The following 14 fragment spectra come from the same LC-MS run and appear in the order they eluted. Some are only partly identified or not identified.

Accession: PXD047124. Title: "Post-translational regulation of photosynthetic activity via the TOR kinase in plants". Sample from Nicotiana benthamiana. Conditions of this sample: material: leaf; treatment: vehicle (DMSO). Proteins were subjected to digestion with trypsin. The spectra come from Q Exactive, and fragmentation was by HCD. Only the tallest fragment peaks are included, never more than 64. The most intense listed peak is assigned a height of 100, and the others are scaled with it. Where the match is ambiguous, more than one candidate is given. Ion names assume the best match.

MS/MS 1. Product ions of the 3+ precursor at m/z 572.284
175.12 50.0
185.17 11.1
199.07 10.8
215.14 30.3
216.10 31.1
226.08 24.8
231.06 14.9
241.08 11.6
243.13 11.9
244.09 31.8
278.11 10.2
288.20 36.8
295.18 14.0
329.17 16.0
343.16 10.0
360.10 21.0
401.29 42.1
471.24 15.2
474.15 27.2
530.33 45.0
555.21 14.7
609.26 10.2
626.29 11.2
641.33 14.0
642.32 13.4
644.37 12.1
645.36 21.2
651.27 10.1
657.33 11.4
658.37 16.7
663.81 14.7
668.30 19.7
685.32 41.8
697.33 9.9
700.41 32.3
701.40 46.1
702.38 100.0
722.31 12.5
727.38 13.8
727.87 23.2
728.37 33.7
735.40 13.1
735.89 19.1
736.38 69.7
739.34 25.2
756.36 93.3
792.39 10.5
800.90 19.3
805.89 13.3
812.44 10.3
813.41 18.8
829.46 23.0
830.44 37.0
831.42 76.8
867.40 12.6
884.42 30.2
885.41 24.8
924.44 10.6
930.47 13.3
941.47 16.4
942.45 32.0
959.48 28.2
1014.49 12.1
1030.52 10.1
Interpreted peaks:
| m/z | ion |
|---|---|
| 175.12 | y1+ |
| 215.14 | internal-EI-CO |
| 216.10 | a2+ |
| 226.08 | b2-H2O+ |
| 243.13 | internal-EI |
| 244.09 | b2+ |
| 278.11 | b5-NH3++ |
| 288.20 | y2+ |
| 343.16 | b6++ |
| 401.29 | y3+ |
| 471.24 | y8-H2O++ |
| 530.33 | y4+ |
| 645.36 | y5+ |
| 657.33 | a6+ |
| 668.30 | b6-NH3+ |
| 685.32 | b6+ |
| 702.38 | y6+ |
| 727.38 | y13-H2O++ |
| 727.87 | y13-NH3++ |
| 728.37 | a7+ |
| 736.38 | y13++ |
| 739.34 | b7-NH3+ |
| 756.36 | b7+ |
| 800.90 | y14++ |
| 813.41 | y7-H2O+ |
| 831.42 | y7+ |
| 867.40 | b8-NH3+ |
| 884.42 | b8+ |
| 941.47 | y8-H2O+ |
| 942.45 | y8-NH3+ |
| 959.48 | y8+ |
| 1030.52 | y9+ |
Call: NEGRDLAQEGN[Deamidated]EIIR, probability 98%

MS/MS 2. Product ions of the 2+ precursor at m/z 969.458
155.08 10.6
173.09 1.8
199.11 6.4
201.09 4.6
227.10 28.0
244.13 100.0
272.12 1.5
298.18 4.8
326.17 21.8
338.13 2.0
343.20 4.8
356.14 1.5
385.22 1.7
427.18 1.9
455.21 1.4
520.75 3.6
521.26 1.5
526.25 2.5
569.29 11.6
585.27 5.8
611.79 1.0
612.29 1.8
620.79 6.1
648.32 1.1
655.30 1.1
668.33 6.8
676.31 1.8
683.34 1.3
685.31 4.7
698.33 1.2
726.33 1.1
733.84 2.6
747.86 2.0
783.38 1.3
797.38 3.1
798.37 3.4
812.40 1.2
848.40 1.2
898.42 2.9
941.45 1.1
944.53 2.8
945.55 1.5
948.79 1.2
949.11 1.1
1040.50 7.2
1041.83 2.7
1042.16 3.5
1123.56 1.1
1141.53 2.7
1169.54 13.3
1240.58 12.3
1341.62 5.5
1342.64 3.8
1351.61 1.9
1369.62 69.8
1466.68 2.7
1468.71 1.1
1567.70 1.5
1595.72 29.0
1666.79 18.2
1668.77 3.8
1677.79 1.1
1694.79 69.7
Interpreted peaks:
| m/z | ion |
|---|---|
| 155.08 | internal-PG |
| 173.09 | internal-TA |
| 199.11 | internal-EP-CO |
| 201.09 | internal-AE |
| 227.10 | internal-EP |
| 244.13 | y3+ |
| 272.12 | internal-AAE |
| 326.17 | internal-PEV |
| 338.13 | internal-EPE-H2O |
| 343.20 | y4+ |
| 356.14 | internal-EPE |
| 385.22 | b3+ |
| 427.18 | internal-EAEP |
| 455.21 | internal-EPEV |
| 520.75 | b10++ |
| 569.29 | y6+ |
| 585.27 | b11++ |
| 611.79 | b12-H2O++ |
| 620.79 | b12++ |
| 668.33 | b6+ |
| 676.31 | b13-H2O++ |
| 685.31 | b13++ |
| 698.33 | y7+ |
| 733.84 | b14++ |
| 797.38 | b7+ |
| 798.37 | b15++ |
| 898.42 | b8+ |
| 1040.50 | b10+ |
| 1141.53 | y12+ |
| 1169.54 | b11+ |
| 1240.58 | b12+ |
| 1341.62 | a13+ |
| 1351.61 | b13-H2O+ |
| 1369.62 | b13+ |
| 1466.68 | b14+ |
| 1595.72 | b15+ |
| 1666.79 | a16+ |
| 1694.79 | b16+ |
Call: LDRPADETAAEAEPEVPGA, probability 75% or another sequence or form, probability 25%

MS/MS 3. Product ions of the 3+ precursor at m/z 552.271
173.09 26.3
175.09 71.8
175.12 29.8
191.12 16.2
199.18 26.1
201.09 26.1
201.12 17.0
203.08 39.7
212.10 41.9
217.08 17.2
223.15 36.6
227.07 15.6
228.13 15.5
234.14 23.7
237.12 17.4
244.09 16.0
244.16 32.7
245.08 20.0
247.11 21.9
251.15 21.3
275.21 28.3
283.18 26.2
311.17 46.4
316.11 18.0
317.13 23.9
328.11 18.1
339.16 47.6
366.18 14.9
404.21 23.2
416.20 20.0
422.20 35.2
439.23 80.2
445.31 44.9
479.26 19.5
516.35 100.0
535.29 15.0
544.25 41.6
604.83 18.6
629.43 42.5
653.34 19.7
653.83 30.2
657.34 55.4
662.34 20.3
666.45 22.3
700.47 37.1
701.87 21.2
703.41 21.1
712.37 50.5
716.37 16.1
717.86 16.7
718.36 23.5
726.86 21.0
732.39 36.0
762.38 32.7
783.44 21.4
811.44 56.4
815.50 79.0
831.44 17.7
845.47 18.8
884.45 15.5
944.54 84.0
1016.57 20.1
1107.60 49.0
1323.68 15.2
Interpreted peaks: none
Call: unidentified

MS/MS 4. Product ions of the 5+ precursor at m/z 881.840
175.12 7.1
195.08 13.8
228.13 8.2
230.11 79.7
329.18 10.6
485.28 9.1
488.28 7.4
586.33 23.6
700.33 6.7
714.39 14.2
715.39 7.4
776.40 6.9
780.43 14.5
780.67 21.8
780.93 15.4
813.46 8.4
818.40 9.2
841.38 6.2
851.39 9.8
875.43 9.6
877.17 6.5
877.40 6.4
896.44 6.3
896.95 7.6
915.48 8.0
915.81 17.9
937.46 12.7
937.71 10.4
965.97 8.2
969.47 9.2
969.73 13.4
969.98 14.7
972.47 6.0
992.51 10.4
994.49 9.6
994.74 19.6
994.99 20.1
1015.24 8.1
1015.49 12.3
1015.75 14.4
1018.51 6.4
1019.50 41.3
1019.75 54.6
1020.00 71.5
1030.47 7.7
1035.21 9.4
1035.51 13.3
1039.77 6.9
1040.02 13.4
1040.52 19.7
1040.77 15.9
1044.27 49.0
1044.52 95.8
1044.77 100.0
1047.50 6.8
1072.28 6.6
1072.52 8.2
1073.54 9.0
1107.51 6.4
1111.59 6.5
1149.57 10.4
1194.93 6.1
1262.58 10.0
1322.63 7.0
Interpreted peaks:
| m/z | ion |
|---|---|
| 175.12 | y1+ |
| 230.11 | b2+ |
| 329.18 | b3+ |
| 488.28 | y4+ |
| 700.33 | y12++ |
| 818.40 | y7+ |
| 915.48 | y24+++ |
| 915.81 | y24+++ isotope |
| 1018.51 | y9+ |
| 1194.93 | y32+++ |
| 1262.58 | y11+ |
Call: TQVTVEYHNDNGAMVPLRVHTVLISTQHDETVTNDEIAR with an M+2 precursor, probability 40% or TQVTVEYHNDN[Deamidated]GAMVPLRVHTVLISTQHDETVTNDEIAR with an M+1 precursor, probability 40% or TQVTVEYHN[Deamidated]DNGAMVPLRVHTVLISTQHDETVTNDEIAR with an M+1 precursor, probability 5% or another sequence or form, probability 15%

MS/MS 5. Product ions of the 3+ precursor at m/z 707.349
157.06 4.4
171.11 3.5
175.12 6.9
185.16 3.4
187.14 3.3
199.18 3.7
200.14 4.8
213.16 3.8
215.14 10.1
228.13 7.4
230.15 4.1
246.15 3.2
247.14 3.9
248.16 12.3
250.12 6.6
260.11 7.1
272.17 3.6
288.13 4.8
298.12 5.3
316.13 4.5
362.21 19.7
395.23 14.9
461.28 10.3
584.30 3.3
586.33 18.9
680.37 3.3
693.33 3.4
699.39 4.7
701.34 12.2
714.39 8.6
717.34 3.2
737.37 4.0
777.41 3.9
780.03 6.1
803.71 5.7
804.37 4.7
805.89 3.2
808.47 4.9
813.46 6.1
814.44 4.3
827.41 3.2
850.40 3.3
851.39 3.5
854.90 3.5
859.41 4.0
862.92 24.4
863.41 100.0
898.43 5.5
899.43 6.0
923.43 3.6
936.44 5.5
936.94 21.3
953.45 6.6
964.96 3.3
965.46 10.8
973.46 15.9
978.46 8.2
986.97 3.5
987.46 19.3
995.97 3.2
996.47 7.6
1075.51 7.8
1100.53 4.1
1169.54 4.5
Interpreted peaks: none
Call: no peptide assigned

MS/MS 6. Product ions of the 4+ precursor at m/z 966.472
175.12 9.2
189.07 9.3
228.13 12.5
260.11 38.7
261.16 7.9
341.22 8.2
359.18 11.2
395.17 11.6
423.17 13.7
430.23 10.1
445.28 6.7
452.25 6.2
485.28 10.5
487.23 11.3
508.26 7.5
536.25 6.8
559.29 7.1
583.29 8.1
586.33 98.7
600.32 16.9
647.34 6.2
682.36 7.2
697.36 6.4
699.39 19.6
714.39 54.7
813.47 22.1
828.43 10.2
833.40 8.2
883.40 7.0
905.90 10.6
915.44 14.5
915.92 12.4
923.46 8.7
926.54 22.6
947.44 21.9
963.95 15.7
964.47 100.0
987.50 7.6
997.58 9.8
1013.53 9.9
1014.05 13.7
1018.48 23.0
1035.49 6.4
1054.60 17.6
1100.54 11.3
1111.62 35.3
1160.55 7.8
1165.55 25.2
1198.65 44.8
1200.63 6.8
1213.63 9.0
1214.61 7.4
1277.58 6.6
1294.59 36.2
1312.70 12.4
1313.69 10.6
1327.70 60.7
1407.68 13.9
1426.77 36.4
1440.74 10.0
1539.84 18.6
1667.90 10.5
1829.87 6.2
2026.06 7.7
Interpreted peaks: none
Call: unassigned

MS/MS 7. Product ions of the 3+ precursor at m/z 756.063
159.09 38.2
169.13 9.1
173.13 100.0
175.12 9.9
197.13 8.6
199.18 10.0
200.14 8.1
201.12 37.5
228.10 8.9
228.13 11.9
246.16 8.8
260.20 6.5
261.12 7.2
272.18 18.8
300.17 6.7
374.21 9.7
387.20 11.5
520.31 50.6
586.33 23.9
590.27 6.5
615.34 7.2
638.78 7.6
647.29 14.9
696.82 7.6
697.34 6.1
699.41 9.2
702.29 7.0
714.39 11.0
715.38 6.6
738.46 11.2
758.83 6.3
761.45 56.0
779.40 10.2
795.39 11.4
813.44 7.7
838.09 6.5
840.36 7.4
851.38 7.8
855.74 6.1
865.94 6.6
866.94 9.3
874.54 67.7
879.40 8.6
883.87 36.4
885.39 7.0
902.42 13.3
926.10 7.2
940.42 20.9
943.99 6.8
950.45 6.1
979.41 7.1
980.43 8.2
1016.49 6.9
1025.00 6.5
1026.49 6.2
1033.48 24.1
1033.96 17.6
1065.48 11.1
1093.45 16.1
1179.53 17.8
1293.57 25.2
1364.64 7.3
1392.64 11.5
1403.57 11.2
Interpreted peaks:
| m/z | ion |
|---|---|
| 173.13 | a2+ |
| 201.12 | b2+ |
| 260.20 | y2+ |
| 261.12 | internal-PY |
| 374.21 | internal-LPY |
| 520.31 | y4+ |
| 590.27 | b10++ |
| 638.78 | b11-NH3++ |
| 647.29 | b11++ |
| 696.82 | b12++ |
| 761.45 | y7+ |
| 874.54 | y8+ |
| 885.39 | b8-NH3+ |
| 902.42 | b8+ |
| 1065.48 | b9+ |
| 1179.53 | b10+ |
| 1293.57 | b11+ |
| 1364.64 | a12+ |
| 1392.64 | b12+ |
Call: TVQ[Deamidated]VDRSDYNNVIGALPYLK, probability 85% or another sequence or form, probability 15%

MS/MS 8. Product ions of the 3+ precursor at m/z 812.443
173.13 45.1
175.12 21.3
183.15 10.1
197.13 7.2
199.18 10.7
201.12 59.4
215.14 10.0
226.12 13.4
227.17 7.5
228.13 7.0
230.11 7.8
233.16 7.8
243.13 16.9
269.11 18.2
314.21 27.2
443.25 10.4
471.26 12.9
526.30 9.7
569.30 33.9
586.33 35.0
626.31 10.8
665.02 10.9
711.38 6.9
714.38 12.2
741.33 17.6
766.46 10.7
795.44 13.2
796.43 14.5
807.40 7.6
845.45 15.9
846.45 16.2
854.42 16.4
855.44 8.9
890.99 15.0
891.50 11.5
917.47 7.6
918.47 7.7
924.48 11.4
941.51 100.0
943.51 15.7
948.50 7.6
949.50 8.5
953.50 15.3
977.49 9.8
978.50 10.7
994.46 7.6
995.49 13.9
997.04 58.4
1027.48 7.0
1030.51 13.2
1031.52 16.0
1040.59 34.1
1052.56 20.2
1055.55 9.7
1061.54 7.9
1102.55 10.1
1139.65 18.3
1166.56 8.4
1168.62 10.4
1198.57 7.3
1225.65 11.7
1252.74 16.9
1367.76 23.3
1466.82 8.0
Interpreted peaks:
| m/z | ion |
|---|---|
| 173.13 | a2+ |
| 197.13 | internal-VP |
| 199.18 | internal-LI-CO |
| 201.12 | b2+ |
| 215.14 | internal-IE-CO |
| 227.17 | internal-LI |
| 243.13 | internal-IE |
| 314.21 | b3+ |
| 443.25 | b4+ |
| 471.26 | y8++ |
| 890.99 | y17++ |
| 924.48 | y8-NH3+ |
| 941.51 | y8+ |
| 948.50 | y18++ |
| 997.04 | y19++ |
| 1040.59 | y9+ |
| 1052.56 | y20-H2O++ |
| 1061.54 | y20++ |
| 1139.65 | y10+ |
| 1252.74 | y11+ |
| 1367.76 | y12+ |
| 1466.82 | y13+ |
Call: SLIEPDGGSLVDLVVPENQRVAK, probability 99%

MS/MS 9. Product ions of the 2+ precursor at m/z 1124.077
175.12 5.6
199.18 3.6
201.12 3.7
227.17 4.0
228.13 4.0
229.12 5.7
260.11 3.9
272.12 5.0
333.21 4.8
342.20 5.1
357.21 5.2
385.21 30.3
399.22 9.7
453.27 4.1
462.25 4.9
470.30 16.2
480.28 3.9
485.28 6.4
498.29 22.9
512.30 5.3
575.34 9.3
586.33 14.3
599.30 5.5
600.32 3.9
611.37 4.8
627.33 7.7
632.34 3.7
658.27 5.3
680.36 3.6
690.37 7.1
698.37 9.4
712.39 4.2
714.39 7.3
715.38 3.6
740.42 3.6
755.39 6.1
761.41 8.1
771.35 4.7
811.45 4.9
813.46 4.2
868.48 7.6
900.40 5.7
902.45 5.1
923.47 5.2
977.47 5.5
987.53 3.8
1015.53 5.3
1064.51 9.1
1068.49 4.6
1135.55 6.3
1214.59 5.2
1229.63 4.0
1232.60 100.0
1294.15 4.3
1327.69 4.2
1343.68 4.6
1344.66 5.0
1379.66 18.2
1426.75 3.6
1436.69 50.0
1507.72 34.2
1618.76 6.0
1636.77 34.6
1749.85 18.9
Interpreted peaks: none
Call: none found

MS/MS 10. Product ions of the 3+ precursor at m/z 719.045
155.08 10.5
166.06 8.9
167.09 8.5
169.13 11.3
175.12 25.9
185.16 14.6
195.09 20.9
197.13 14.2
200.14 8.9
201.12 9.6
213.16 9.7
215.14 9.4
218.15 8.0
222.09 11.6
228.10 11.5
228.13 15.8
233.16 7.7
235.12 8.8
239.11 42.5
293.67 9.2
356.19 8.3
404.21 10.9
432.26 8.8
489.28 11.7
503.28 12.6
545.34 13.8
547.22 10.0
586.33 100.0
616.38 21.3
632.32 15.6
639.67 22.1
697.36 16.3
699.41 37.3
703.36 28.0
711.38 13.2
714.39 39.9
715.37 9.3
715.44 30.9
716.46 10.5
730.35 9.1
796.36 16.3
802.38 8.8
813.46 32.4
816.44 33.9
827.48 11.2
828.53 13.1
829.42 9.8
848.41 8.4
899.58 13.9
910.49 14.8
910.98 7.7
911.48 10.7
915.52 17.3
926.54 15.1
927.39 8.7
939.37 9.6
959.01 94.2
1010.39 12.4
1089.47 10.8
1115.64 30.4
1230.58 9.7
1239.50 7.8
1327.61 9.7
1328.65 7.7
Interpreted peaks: none
Call: not identified

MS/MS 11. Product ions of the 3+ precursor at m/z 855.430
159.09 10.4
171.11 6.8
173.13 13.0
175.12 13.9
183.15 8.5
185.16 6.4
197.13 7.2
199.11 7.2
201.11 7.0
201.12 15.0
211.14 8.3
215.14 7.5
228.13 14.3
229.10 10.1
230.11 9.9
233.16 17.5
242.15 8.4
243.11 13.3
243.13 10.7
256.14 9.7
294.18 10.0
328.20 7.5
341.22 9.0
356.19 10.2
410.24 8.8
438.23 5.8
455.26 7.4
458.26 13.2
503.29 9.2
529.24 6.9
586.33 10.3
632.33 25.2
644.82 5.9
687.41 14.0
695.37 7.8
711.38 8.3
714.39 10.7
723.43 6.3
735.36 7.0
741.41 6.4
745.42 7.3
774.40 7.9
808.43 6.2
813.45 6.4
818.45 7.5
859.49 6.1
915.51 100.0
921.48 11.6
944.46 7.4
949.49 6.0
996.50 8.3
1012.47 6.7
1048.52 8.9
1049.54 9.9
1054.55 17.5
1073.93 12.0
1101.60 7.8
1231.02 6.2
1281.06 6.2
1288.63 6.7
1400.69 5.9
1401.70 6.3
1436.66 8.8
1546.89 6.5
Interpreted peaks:
| m/z | ion |
|---|---|
| 175.12 | y1+ |
| 199.11 | b2-NH3+ |
| 458.26 | y9++ |
| 503.29 | y5+ |
| 687.41 | y7+ |
| 818.45 | y8+ |
| 915.51 | y9+ |
| 1101.60 | y11+ |
| 1400.69 | y14-H2O+ |
Call: SKGVGYIEFYDAMSVPMAIALSGR with an M+2 precursor, probability 90%

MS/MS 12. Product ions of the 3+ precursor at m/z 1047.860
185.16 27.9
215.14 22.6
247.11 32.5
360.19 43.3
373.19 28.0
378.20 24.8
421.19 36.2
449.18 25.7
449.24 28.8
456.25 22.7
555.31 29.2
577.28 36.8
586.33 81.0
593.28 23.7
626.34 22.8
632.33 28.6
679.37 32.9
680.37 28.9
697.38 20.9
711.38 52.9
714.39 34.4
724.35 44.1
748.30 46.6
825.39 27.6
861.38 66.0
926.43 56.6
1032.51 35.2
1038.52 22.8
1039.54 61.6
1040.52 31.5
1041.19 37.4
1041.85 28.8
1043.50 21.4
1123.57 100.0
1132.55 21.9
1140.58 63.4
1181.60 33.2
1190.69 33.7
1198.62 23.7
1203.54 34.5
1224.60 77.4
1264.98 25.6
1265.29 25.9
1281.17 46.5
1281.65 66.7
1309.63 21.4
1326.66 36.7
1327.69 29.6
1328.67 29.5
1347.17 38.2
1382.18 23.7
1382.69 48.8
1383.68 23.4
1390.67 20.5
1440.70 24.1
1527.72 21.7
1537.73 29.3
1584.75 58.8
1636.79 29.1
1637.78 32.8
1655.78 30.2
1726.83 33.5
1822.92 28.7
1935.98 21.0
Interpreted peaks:
| m/z | ion |
|---|---|
| 247.11 | b2-H2O+ |
| 360.19 | b3-H2O+ |
| 378.20 | b3+ |
| 421.19 | y4+ |
| 449.24 | b4+ |
| 1032.51 | y10+ |
| 1039.54 | y20++ |
| 1041.85 | parent-NH3+++ |
| 1123.57 | y22++ |
| 1224.60 | y24++ |
| 1281.17 | y25++ |
| 1382.18 | y27++ |
| 1390.67 | y13+ |
| 1440.70 | b27++ |
| 1537.73 | y14+ |
| 1636.79 | y15+ |
| 1637.78 | y15+ isotope |
| 1822.92 | y17+ |
| 1935.98 | y18+ |
Call: YTIAMLSDPAAALSVVFDKDGALEQIC[Carbamidomethyl]GGK with an M+1 precursor, probability 90%

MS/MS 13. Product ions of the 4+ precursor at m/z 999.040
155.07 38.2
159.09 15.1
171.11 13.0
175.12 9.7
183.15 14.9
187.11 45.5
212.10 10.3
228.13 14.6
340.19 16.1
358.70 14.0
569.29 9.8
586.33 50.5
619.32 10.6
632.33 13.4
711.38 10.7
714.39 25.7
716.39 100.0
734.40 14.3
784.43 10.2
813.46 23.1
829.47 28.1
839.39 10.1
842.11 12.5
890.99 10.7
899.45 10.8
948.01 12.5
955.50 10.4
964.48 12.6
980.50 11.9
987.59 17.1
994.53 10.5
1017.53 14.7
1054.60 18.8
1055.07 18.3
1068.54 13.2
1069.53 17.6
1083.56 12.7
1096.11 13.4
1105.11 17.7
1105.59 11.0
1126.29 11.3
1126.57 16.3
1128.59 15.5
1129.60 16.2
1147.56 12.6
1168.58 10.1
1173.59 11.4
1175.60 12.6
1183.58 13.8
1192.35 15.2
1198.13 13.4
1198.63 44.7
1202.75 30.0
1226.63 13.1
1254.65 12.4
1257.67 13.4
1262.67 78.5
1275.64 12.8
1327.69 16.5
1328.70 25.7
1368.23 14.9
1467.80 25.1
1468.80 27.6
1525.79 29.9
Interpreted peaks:
| m/z | ion |
|---|---|
| 159.09 | imm(W) |
| 175.12 | y1+ |
| 340.19 | internal-EPL |
| 358.70 | y6++ |
| 716.39 | y6+ |
| 734.40 | y13++ |
| 829.47 | y7+ |
| 842.11 | b22+++ |
| 1054.60 | b19++ |
| 1096.11 | b20-H2O++ |
| 1105.11 | b20++ |
| 1198.13 | b21++ |
| 1198.63 | b21++ isotope |
| 1257.67 | y11+ |
| 1262.67 | b22++ |
| 1467.80 | y13+ |
| 1468.80 | y13+ isotope |
Call: RRIVGLHQITSITSTDITDTWEPLEEGLLPLETTR with an M+2 precursor, probability 55% or RRIVGLHQ[Deamidated]ITSITSTDITDTWEPLEEGLLPLETTR with an M+1 precursor, probability 5% or another sequence or form, probability 40%

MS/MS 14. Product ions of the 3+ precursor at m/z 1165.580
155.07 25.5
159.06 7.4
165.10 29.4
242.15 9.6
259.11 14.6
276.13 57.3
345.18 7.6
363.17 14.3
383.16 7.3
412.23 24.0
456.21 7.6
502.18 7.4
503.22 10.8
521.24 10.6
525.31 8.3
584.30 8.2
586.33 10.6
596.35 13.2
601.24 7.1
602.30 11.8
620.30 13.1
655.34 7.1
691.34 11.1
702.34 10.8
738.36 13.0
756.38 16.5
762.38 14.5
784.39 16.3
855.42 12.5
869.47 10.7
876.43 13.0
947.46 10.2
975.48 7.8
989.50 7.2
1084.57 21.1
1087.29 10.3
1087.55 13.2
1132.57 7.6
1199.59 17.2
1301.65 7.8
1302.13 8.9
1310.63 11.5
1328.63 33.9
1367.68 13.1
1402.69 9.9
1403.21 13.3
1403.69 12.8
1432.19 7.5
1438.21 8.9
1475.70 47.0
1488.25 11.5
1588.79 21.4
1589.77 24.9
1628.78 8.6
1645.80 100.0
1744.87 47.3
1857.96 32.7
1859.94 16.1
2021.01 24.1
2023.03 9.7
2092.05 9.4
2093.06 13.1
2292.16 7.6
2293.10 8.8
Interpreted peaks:
| m/z | ion |
|---|---|
| 242.15 | internal-LQ |
| 259.11 | b2-NH3+ |
| 276.13 | b2+ |
| 345.18 | internal-SSAV |
| 363.17 | b3+ |
| 412.23 | y3+ |
| 503.22 | b5-H2O+ |
| 521.24 | b5+ |
| 525.31 | y4+ |
| 596.35 | y5+ |
| 602.30 | b6-H2O+ |
| 620.30 | b6+ |
| 691.34 | b7+ |
| 738.36 | y12++ |
| 756.38 | y6+ |
| 762.38 | b8+ |
| 869.47 | y7+ |
| 1084.57 | y9+ |
| 1132.57 | b11+ |
| 1199.59 | y10+ |
| 1301.65 | y23-H2O++ |
| 1302.13 | y23-NH3++ |
| 1310.63 | y23++ |
| 1328.63 | y11+ |
| 1402.69 | y25++ |
| 1403.69 | b14+ |
| 1438.21 | y26++ |
| 1475.70 | y12+ |
| 1588.79 | y13+ |
| 1628.78 | y14-NH3+ |
| 1645.80 | y14+ |
| 1744.87 | y15+ |
| 1857.96 | y16+ |
| 2021.01 | y17+ |
| 2092.05 | y18+ |
| 2093.06 | y18+ isotope |
| 2292.16 | y20+ |
Call: FQSSAVAALQEAAEAYLVGLFEDTNLC[Carbamidomethyl]AIH[Carbamidomethyl]AK, probability 70% or another sequence or form, probability 30%